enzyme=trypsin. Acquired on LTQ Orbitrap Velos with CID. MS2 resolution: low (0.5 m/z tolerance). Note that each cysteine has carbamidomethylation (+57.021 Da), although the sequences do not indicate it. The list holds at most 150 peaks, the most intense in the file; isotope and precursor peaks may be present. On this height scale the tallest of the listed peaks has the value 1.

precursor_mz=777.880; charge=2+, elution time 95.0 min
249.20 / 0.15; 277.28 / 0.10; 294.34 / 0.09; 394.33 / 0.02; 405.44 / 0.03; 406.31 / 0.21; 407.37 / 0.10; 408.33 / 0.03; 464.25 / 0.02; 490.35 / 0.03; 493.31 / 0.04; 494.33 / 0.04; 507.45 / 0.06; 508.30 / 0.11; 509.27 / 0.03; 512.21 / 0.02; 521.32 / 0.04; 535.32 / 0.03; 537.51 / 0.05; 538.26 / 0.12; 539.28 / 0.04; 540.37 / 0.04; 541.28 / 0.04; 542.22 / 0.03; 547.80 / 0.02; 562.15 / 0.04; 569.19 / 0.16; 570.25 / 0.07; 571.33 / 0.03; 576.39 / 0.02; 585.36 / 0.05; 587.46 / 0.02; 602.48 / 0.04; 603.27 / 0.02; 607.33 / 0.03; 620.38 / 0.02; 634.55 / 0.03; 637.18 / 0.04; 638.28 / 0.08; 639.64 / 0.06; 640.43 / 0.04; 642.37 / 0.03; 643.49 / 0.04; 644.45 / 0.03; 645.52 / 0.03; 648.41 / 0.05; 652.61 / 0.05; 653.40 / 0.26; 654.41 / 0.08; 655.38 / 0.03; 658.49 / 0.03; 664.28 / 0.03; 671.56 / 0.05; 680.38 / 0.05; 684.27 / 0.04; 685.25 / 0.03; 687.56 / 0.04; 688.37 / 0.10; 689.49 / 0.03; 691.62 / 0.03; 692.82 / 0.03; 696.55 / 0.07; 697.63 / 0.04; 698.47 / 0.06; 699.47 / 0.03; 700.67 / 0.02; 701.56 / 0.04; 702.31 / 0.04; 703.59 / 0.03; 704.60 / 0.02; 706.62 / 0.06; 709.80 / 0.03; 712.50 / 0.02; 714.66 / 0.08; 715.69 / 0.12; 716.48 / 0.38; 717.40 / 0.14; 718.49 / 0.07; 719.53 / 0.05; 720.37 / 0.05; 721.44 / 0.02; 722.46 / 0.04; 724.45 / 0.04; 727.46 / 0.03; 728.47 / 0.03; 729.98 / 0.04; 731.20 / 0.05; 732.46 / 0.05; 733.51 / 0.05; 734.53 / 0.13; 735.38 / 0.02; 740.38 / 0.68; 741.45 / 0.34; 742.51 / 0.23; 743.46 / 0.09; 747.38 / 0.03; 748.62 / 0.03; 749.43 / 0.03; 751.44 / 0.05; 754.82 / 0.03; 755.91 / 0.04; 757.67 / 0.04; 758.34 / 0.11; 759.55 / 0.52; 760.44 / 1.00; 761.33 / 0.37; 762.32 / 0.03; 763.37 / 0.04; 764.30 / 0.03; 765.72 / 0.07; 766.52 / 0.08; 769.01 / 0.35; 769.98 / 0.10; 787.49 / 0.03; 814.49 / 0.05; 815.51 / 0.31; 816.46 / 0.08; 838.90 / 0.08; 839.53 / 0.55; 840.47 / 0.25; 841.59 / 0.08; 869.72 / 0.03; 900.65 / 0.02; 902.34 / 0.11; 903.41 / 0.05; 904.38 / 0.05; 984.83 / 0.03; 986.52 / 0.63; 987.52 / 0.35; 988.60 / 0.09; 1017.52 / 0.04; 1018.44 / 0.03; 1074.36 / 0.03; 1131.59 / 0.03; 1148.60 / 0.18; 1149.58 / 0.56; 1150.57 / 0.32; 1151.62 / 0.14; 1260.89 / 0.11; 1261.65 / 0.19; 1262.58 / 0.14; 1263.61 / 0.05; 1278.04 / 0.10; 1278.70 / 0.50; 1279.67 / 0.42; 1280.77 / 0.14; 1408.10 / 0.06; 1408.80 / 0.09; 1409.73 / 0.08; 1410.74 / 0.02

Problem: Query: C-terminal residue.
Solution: Lysine, symbol K.

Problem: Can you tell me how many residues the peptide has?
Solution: Peptide length = 12 residues.

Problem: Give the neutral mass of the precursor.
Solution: A neutral mass of 1553.745 Da follows from (m/z − 1.00728) × 2.

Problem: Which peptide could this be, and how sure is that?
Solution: YLEYFVSDMIFK [99%]

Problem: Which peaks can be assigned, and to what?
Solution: 249.20 a2; 277.28 b2; 294.34 y2; 406.31 b3; 407.37 y3; 408.33 y3 13C; 521.32 y4-NH3; 538.26 y4; 539.28 y4 13C; 569.19 b4; 570.25 b4 13C; 653.40 y5; 654.41 y5 13C; 688.37 a5; 698.47 b5-H2O; 699.47 b5-H2O 13C; 716.48 b5; 717.40 b5 13C; 722.46 y6-H2O; 740.38 y6; 741.45 y6 13C; 769.01 precursor-H2O 2+; 815.51 b6; 816.46 b6 13C; 839.53 y7; 840.47 y7 13C; 986.52 y8; 987.52 y8 13C; 1017.52 b8; 1148.60 b9; 1149.58 y9; 1150.57 y9 13C; 1261.65 b10; 1262.58 b10 13C; 1278.70 y10; 1279.67 y10 13C; 1408.80 b11; 1409.73 b11 13C

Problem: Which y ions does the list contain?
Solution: y2, y3, y4, y5, y6, y7, y8, y9 and y10.

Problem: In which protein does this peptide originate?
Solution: Probable M18 family aminopeptidase 1 (apeA, P0C925), residues 300 to 311.

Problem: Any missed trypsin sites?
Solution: None.